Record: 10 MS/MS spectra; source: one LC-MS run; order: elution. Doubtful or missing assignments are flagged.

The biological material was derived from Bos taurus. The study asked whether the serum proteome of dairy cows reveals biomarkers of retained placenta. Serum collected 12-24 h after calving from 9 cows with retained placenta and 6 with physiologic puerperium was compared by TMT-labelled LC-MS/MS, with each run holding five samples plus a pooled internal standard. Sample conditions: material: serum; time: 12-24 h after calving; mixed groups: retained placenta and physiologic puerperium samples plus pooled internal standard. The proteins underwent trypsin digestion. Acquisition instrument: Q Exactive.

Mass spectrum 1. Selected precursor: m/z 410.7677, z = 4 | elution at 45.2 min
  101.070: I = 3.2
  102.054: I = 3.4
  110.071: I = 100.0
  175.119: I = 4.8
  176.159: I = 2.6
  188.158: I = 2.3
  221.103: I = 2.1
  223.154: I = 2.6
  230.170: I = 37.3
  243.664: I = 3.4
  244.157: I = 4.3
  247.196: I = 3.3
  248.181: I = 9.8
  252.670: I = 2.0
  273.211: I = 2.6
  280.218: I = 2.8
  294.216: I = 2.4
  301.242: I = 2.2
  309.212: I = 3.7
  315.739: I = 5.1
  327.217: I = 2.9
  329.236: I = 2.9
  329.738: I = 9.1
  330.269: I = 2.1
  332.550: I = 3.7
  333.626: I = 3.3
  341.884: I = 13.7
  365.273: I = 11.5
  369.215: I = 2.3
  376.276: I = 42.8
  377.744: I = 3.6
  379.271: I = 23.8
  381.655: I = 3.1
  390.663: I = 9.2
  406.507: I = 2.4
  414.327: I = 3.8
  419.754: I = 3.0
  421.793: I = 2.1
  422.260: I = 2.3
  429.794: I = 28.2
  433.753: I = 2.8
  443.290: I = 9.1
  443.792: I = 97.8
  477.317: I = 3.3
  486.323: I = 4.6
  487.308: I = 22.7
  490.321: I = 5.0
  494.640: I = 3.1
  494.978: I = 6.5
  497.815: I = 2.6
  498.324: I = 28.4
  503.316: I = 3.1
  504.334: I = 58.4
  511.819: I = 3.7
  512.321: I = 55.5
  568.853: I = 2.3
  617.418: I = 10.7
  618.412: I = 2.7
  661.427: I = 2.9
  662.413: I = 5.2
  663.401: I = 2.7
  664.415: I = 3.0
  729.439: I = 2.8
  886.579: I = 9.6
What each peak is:
y1	376.276
y2	504.334
y2^2	252.670
y3	617.418
y3^2	309.212
y4^2	377.744
b1^2	294.216
b2^2	329.738
b3^2	379.271
b4	886.579
b4^2	443.792
b5^2	512.321
b5^3	341.884
b7^3	422.260
y2-18	486.323
y2-17	487.308
y2-17^2	244.157
y5-17^2	433.753
b5-18^2	503.316
p-17^4	406.507
Imm-Q	101.070
Imm-E	102.054
Imm-H	110.071
cleaved tag	230.170
Peptide call: (+229.16)-K(+229.16)AVEHIQK(+229.16) (99%)
Precursor mass error: +1.7 ppm
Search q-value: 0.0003
Measured neutral mass: 1639.042 Da

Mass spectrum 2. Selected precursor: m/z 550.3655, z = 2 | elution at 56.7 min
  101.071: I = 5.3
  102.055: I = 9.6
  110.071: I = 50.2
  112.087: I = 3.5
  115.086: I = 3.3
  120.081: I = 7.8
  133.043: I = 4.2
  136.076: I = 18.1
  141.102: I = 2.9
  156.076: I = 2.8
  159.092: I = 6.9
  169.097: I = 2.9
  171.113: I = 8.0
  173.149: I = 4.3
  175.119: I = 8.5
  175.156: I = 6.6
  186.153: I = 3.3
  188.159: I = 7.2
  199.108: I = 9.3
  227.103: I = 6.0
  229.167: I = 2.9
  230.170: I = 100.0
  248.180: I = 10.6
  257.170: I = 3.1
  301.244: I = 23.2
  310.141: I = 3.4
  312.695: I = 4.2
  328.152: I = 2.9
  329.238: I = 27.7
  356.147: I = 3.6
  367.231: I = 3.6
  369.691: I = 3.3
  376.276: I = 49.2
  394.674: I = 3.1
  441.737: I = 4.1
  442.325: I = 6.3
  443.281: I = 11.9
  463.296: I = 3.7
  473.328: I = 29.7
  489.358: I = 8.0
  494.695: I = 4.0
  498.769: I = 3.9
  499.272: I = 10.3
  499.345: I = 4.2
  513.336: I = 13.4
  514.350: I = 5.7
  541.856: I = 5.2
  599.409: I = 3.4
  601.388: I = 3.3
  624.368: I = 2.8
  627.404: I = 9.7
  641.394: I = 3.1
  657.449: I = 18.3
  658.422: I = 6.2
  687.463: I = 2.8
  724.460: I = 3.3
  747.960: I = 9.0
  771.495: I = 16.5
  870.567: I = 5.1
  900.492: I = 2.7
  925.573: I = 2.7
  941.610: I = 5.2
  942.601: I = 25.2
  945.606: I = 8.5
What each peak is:
y1	376.276
y2	489.358
y4	657.449
b3	443.281
b6	724.460
p-17^2	541.856
cleaved tag	230.170
Peptide call: (+229.16)-AAAPALK(+229.16) (75%)
Measured neutral mass: 1098.716 Da

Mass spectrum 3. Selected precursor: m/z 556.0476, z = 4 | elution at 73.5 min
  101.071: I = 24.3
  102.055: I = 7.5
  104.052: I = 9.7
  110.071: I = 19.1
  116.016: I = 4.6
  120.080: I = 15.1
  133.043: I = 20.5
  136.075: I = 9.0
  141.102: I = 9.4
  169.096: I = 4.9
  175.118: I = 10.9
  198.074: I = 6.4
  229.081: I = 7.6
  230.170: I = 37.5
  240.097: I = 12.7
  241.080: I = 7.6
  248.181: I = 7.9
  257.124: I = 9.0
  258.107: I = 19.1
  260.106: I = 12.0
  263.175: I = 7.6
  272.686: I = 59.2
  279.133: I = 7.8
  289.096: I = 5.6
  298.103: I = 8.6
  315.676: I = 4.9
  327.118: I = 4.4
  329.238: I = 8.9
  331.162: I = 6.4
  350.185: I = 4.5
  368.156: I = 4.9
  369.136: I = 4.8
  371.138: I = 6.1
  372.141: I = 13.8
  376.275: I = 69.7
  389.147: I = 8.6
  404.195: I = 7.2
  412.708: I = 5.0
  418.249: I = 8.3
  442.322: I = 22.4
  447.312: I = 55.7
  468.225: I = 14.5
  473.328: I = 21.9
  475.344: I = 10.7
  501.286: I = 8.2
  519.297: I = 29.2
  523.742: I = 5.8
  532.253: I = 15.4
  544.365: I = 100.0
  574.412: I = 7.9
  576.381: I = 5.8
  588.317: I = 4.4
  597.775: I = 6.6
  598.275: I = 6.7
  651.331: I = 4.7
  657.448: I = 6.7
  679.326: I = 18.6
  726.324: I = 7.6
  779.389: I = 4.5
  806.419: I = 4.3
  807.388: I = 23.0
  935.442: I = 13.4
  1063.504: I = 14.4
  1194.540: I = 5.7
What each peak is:
y1	376.275
y2	447.312
y3	544.365
y3^2	272.686
y4	657.448
b2	418.249
b3	519.297
b4	679.326
b5	807.388
b6	935.442
b7	1063.504
b8	1194.540
b3-18	501.286
a4	651.331
a5	779.389
PA-28 internal	141.102
PA internal	169.096
QE-18 internal	240.097
QQ internal	257.124
QE internal	258.107
QM internal	260.106
C(+57.02)Q internal	289.096
MQE-18 internal	371.138
MQE internal	389.147
Imm-Q	101.071
Imm-E	102.055
Imm-M	104.052
Imm-C(cam)	133.043
cleaved tag	230.170
Peptide call: (+229.16)-STTC(+57.02)QQQMQELLPAK(+229.16) (99%)
Precursor mass error: -1.6 ppm
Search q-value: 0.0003
Measured neutral mass: 2220.161 Da

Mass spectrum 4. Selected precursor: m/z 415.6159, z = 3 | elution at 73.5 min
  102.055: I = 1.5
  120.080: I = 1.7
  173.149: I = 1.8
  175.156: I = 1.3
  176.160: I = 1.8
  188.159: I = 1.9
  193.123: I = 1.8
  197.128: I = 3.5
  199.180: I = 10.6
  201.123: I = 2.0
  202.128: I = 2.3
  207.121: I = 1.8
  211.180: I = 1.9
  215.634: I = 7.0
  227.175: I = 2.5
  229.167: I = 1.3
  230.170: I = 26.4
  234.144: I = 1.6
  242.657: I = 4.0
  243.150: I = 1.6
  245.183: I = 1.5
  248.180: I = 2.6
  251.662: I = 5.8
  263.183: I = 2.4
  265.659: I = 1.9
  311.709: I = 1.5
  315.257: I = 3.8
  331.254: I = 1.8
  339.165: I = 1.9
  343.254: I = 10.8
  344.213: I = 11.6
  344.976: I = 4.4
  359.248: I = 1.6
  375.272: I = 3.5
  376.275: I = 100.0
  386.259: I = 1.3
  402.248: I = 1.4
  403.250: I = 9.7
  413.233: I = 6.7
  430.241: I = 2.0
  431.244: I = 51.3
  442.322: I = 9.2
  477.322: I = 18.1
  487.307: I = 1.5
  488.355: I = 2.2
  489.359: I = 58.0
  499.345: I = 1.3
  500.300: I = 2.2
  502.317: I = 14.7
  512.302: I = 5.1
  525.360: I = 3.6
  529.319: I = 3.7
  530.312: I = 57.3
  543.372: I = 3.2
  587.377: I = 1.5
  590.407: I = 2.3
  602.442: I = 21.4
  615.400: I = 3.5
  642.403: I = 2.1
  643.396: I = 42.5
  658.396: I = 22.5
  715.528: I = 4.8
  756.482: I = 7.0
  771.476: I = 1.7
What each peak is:
y1	376.275
y2	489.359
y2^2	245.183
y3	602.442
y4	715.528
b1	344.213
b2	431.244
b3	530.312
b4	643.396
b5	756.482
y1-17	359.248
b2-18	413.233
b3-18	512.302
a2	403.250
a3	502.317
a4	615.400
LL-28 internal	199.180
LL internal	227.175
cleaved tag	230.170
Peptide call: (+229.16)-NSVLLIK(+229.16) (99%)
Precursor mass error: -0.9 ppm
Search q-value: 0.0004
Measured neutral mass: 1243.826 Da

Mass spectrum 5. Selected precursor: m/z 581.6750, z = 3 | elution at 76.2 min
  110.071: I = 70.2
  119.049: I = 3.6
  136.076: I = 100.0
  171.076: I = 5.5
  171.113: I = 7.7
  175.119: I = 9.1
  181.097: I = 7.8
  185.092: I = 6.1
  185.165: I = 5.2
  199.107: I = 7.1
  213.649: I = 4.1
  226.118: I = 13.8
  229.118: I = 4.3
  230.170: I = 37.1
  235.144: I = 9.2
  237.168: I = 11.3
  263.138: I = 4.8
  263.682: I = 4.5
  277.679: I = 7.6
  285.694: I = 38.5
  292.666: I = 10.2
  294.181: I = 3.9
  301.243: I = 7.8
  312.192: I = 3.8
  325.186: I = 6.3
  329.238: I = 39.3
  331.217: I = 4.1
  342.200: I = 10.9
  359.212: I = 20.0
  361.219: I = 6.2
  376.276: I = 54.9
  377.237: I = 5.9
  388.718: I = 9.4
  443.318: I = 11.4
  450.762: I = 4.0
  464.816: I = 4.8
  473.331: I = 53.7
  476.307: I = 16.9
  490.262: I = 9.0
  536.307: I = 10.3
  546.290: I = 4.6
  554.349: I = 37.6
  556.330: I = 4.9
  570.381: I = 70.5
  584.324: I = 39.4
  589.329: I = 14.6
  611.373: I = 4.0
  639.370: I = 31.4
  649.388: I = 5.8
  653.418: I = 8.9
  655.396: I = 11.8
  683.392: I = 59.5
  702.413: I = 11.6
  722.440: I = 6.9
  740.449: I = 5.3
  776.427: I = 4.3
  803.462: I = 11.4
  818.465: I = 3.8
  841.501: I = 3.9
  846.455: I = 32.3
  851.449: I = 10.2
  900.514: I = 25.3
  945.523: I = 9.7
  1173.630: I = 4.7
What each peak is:
y1	376.276
y2	473.331
y2^2	237.168
y3	570.381
y3^2	285.694
b1	359.212
b3	584.324
b4	683.392
b5	846.455
b6	945.523
b8	1173.630
a1	331.217
a3	556.330
a4	655.396
a5	818.465
PQ internal	226.118
LD internal	229.118
VY-28 internal	235.144
VY internal	263.138
PQV internal	325.186
Imm-Y	136.076
cleaved tag	230.170
Peptide call: (+229.16)-EPQVYVLDPPK(+229.16) (99%)
Precursor mass error: +0.7 ppm
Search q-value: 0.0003
Measured neutral mass: 1742.003 Da
Apparently also in the isolation window: (+229.16)-VPQVSTPTLVEVSR (3+), giving y1 175.119, y3 361.219, y4 490.262, b3 554.349, y5 589.329, b4 653.418, y6 702.413, b5 740.449, y7 803.462, b6 841.501, y8 900.514

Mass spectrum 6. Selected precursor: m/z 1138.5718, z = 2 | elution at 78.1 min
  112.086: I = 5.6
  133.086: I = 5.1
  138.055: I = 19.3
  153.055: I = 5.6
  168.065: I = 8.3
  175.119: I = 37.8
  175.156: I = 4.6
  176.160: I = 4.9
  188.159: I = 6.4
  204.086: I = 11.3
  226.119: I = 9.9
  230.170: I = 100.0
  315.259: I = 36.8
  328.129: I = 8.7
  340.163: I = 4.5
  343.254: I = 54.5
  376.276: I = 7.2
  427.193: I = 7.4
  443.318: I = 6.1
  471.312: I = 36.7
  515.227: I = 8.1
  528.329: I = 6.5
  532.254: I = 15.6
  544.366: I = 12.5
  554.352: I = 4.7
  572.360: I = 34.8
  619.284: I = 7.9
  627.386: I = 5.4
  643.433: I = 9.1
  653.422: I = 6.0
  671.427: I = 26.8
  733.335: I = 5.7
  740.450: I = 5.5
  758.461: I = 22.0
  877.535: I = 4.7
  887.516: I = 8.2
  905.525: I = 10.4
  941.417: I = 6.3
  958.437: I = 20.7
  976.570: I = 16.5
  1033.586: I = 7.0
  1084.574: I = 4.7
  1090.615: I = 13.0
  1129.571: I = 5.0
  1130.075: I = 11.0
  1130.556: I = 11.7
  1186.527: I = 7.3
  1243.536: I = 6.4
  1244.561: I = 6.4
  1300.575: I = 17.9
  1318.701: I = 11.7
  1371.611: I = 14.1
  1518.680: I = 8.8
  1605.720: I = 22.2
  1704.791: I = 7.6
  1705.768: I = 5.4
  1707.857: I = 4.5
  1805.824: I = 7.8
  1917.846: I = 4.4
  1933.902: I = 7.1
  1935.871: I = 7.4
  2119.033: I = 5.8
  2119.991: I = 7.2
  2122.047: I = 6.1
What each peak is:
y1	175.119
y4	532.254
y5	619.284
y6	733.335
y8	958.437
y10	1186.527
y12	1300.575
y13	1371.611
y14	1518.680
y15	1605.720
y16	1704.791
y17	1805.824
y18	1933.902
b1	343.254
b2	471.312
b3	572.360
b4	671.427
b5	758.461
b6	905.525
b7	976.570
b8	1033.586
b9	1090.615
b11	1318.701
y4-17	515.227
y8-17	941.417
b3-18	554.352
b4-18	653.422
b5-18	740.450
b6-18	887.516
a1	315.259
a2	443.318
a3	544.366
a4	643.433
a6	877.535
p-18^2	1129.571
PQ internal	226.119
PQN internal	340.163
PQNS internal	427.193
Imm-R-17	112.086
cleaved tag	230.170
p-18^2+i	1130.075
Peptide call: (+229.16)-IQTVSFAGGPMPQNSPMER (99%)
Precursor mass error: -0.1 ppm
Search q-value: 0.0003
Measured neutral mass: 2275.129 Da

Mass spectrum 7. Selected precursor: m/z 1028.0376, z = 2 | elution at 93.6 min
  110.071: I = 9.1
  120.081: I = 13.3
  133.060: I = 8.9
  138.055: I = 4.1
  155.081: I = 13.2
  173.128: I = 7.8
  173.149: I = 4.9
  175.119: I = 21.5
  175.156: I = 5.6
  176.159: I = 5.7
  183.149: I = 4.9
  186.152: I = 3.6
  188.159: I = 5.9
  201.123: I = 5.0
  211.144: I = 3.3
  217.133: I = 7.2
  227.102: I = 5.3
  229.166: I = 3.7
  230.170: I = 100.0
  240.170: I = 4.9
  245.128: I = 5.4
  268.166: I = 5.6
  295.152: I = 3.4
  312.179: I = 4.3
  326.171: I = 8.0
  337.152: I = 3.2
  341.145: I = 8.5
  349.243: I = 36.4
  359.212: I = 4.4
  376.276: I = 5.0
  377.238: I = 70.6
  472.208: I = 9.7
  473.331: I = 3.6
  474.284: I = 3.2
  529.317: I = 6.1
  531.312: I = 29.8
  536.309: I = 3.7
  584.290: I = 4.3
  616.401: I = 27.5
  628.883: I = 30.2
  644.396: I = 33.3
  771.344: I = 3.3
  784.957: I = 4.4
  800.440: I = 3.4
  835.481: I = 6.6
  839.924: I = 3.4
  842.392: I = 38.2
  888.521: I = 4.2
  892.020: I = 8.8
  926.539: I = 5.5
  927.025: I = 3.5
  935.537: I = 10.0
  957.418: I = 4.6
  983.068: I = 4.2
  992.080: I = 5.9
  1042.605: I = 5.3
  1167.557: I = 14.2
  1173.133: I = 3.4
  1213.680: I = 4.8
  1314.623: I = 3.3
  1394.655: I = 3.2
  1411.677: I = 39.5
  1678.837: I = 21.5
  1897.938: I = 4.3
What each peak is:
y1	175.119
y2	312.179
y3	472.208
y7	842.392
y8	957.418
y10	1167.557
y11	1314.623
y12	1411.677
y15	1678.837
y15^2	839.924
b1	377.238
b3	531.312
b4	644.396
b6	888.521
b9	1213.680
y2-17	295.152
y12-17	1394.655
a1	349.243
a4	616.401
PG internal	155.081
IP-28 internal	183.149
IP internal	211.144
PF-28 internal	217.133
PF internal	245.128
PGI internal	268.166
PLD internal	326.171
Imm-H	110.071
Imm-F	120.081
cleaved tag	230.170
Peptide call: (+229.16)-FPGIPFPLDAAVEC(+57.02)HR (99%)
Precursor mass error: -0.2 ppm
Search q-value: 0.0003
Measured neutral mass: 2054.061 Da

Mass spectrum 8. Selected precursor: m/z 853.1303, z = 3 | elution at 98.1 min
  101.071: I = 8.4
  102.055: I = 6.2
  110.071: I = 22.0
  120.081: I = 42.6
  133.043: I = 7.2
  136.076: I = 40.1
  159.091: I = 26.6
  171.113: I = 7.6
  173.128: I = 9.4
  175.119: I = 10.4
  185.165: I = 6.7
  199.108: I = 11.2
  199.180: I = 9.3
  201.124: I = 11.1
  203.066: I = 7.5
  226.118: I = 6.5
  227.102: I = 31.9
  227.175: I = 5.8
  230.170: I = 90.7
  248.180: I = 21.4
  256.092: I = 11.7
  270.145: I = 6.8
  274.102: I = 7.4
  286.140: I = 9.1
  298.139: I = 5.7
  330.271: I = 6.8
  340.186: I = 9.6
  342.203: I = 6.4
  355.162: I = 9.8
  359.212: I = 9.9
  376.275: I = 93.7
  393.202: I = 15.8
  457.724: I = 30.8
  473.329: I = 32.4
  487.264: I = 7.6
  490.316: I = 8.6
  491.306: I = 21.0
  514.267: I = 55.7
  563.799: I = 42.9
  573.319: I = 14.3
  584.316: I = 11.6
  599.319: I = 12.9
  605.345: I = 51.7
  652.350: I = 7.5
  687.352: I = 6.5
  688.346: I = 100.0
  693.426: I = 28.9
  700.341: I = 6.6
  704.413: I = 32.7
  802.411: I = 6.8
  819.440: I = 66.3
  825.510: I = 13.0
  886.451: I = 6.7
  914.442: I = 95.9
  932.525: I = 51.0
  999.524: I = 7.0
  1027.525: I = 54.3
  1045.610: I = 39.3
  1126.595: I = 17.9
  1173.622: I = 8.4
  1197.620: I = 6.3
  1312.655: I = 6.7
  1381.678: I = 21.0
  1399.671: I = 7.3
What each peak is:
y1	376.275
y2	491.306
y3	605.345
y4	704.413
y5	819.440
y6	932.525
y7	1045.610
b4	573.319
b5	688.346
b7	914.442
b8	1027.525
b9	1126.595
b10	1197.620
b11	1312.655
y5-17	802.411
b12-18	1381.678
a7	886.451
a8	999.524
VA internal	171.113
SI-28 internal	173.128
PE-28 internal	199.108
IL-28 internal	199.180
SI internal	201.124
DS internal	203.066
PE internal	227.102
IL internal	227.175
ADS-18 internal	256.092
ADS internal	274.102
VAD internal	286.140
PEL internal	340.186
ELV internal	342.203
Imm-Q	101.071
Imm-E	102.055
cleaved tag	230.170
Peptide call: (+229.16)-GTGQDPELVADSILIDVNDK(+229.16) (99%)
Precursor mass error: +0.1 ppm
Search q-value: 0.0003
Measured neutral mass: 2556.369 Da

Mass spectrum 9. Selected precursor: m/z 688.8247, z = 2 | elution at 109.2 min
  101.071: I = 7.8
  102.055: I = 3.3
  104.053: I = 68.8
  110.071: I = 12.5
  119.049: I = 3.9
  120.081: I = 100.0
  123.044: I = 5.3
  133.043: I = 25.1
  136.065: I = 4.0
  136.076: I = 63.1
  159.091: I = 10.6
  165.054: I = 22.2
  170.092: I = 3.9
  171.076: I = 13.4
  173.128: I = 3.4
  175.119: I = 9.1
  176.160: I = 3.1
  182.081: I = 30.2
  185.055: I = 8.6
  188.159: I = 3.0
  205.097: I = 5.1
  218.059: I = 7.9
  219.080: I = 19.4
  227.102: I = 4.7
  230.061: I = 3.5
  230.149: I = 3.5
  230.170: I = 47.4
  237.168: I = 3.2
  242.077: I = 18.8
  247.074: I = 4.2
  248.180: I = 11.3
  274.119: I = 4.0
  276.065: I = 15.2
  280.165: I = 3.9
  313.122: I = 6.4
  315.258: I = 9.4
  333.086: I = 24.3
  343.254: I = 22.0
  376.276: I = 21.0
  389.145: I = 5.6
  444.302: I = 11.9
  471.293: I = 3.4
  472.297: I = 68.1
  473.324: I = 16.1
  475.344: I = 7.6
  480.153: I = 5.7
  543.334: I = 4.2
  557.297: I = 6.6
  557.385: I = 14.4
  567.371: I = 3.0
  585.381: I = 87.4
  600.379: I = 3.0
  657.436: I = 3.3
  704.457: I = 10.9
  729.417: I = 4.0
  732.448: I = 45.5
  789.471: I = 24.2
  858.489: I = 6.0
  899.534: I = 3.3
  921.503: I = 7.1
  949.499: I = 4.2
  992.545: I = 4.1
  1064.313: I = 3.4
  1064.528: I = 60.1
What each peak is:
y1	182.081
y2	313.122
b1	343.254
b2	472.297
b3	585.381
b4	732.448
b5	789.471
b6	949.499
b7	1064.528
b3-18	567.371
a1	315.258
a2	444.302
a3	557.385
a4	704.457
a6	921.503
FG internal	205.097
GC(+57.02) internal	218.059
DM-28 internal	219.080
DM internal	247.074
C(+57.02)D internal	276.065
GC(+57.02)D internal	333.086
FGC(+57.02)D internal	480.153
Imm-E	102.055
Imm-M	104.053
Imm-F	120.081
Imm-C(cam)	133.043
Imm-Y	136.076
cleaved tag	230.170
Peptide call: (+229.16)-LELFGC(+57.02)DMY (99%)
Precursor mass error: -0.5 ppm
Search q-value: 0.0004
Measured neutral mass: 1375.635 Da

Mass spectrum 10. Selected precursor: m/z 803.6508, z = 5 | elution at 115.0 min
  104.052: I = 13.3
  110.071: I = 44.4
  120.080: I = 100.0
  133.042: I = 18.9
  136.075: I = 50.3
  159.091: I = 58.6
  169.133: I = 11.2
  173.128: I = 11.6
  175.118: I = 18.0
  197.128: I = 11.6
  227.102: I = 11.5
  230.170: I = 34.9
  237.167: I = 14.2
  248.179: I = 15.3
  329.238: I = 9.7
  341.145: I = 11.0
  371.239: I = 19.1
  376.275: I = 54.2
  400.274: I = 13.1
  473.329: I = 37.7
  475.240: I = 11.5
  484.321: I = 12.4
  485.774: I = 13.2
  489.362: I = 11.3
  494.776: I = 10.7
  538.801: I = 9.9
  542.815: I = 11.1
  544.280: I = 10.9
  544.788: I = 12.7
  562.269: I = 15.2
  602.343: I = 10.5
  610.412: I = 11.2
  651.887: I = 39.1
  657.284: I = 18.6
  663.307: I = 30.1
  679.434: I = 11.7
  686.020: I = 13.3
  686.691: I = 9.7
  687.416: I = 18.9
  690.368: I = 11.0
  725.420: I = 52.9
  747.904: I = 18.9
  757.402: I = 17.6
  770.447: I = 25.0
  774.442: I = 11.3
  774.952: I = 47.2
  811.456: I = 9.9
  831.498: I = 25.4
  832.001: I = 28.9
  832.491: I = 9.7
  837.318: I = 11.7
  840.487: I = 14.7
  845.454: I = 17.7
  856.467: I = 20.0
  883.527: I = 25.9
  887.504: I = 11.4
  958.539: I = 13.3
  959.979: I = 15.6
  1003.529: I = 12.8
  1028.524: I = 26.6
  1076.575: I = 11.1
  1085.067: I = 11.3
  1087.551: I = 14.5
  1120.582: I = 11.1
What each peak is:
y1	175.118
y16^2	1028.524
y16^3	686.020
y17^2	1085.067
y18^2	1120.582
b3	831.498
b8^2	651.887
b9^2	725.420
b10^2	774.952
Imm-H	110.071
Imm-F	120.080
Imm-C(cam)	133.042
cleaved tag	230.170
Peptide call: (+229.16)-EK(+229.16)DVSLTAFVLIALHEAK(+229.16)DIC(+57.02)EAQVNSLGR (90%)
Precursor mass error: -1.3 ppm
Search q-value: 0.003
Measured neutral mass: 4013.218 Da